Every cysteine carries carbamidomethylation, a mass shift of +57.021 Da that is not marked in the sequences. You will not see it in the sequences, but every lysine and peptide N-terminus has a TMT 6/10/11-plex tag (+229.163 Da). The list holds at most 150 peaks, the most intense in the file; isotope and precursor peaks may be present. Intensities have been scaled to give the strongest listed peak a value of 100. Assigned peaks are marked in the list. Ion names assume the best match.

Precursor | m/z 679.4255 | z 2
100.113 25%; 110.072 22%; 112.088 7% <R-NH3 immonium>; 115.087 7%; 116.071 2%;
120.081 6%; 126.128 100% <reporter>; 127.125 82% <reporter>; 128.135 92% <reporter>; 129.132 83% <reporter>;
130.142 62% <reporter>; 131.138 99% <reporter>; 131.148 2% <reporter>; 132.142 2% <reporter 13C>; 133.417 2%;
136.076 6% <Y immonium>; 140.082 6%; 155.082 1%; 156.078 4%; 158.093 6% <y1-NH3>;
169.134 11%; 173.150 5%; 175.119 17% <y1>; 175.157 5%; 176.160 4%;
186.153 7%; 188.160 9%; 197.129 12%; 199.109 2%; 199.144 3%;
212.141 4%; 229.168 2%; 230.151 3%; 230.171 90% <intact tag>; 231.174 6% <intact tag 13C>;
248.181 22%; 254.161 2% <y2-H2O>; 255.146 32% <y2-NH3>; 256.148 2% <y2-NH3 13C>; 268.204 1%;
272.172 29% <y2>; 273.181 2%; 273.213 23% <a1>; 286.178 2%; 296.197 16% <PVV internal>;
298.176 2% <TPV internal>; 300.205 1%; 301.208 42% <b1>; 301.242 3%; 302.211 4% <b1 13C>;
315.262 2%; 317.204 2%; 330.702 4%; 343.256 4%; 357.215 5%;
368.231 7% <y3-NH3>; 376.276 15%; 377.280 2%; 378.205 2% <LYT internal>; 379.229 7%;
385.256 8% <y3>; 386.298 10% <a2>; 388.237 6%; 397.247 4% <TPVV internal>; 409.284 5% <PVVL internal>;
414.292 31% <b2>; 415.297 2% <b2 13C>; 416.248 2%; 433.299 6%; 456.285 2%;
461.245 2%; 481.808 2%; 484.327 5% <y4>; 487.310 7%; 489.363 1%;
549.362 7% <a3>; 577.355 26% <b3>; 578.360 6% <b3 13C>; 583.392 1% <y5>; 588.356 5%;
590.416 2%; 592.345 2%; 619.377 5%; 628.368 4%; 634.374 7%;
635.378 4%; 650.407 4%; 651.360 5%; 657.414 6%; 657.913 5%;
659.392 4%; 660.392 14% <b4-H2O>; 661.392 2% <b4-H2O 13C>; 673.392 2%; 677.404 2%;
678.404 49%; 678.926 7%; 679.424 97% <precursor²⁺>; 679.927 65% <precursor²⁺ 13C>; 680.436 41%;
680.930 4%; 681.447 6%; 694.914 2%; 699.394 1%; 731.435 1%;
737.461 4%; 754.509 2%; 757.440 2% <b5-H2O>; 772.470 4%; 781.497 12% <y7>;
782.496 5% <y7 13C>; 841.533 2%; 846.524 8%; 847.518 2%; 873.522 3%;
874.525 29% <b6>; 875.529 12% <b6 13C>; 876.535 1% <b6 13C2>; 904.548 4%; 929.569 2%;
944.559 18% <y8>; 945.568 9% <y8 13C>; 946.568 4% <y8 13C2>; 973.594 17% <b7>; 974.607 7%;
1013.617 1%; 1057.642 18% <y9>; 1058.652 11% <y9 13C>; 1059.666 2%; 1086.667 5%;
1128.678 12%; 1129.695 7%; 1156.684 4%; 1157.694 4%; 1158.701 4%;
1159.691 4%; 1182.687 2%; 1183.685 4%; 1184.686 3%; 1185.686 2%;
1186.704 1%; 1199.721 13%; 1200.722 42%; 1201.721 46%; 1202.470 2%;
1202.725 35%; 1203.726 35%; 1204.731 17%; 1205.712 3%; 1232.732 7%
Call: ALYTPVVLPR
Match confidence: 99%
Modifications: only the fixed ones; Cleavages seen: 8 of 9; Observed mass: 1356.836 Da; Cleavage: one end was not made by the enzyme

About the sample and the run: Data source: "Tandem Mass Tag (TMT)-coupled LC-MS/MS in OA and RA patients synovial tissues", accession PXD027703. Organism(s): Homo sapiens. Conditions of this sample: run type: fraction series; material: synovial tissue; mixed groups: rheumatoid arthritis pools and osteoarthritis pools; extract: high pH reversed-phase peptide fraction. Proteins were cut into peptides with trypsin. Note that the data were acquired on Q Exactive with HCD fragmentation.